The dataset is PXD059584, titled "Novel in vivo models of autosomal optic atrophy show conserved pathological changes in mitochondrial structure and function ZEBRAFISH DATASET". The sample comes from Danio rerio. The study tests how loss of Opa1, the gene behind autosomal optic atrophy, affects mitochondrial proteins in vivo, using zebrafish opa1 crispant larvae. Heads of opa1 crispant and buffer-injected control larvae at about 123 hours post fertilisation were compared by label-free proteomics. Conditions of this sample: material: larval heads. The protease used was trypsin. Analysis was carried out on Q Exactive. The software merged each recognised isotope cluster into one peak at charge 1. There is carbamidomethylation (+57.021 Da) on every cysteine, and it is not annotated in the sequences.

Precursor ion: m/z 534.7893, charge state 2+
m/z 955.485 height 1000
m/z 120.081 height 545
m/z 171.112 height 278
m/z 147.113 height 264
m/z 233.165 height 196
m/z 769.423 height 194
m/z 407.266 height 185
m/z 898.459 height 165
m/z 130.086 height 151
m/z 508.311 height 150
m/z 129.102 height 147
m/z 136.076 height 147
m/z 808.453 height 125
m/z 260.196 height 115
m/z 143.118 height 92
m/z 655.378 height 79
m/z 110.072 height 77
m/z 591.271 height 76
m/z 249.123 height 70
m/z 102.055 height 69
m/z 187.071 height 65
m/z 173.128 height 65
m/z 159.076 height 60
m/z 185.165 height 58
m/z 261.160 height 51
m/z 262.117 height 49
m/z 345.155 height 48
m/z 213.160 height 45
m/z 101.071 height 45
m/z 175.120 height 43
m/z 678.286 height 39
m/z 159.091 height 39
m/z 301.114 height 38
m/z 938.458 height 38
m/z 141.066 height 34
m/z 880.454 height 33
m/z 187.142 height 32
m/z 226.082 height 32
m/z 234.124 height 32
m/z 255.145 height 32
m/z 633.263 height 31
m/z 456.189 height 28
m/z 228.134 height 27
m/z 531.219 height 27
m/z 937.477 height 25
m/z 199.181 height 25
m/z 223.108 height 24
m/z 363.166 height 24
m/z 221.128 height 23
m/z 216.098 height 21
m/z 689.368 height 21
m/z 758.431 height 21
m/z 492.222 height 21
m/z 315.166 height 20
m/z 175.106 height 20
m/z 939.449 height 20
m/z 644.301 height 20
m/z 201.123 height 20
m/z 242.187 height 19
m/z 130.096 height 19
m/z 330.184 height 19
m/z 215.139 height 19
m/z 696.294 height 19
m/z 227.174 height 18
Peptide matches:
#1 IGENFTFLK - high
Calculated monoisotopic mass: 1067.5651 Da | Precursor mass error: -1.0 ppm | Cleavages seen: 8 of 8 | Protein match: Dynamin-like GTPase OPA1, mitochondrial (opa1, Q5U3A7) | Residues: 171-179
Interpreted peaks:
imm(E): 102.055
imm(F): 120.081
y1-H2O: 129.102
y1-NH3: 130.086
a2: 143.118
y1: 147.113
GE-CO internal: 159.076
b2: 171.112
GE internal: 187.071
FT-CO internal: 221.128
FL-CO internal: 233.165
NF-CO internal: 234.124
y2-H2O: 242.187
FT internal: 249.123
y2: 260.196
FL internal: 261.160
NF internal: 262.117
GEN internal: 301.114
NFT-H2O internal: 345.155
NFT internal: 363.166
y3: 407.266
y4: 508.311
b6-H2O: 644.301
y5: 655.378
y6: 769.423
y7-H2O: 880.454
y7: 898.459
y8-H2O: 937.477
y8-NH3: 938.458
y8: 955.485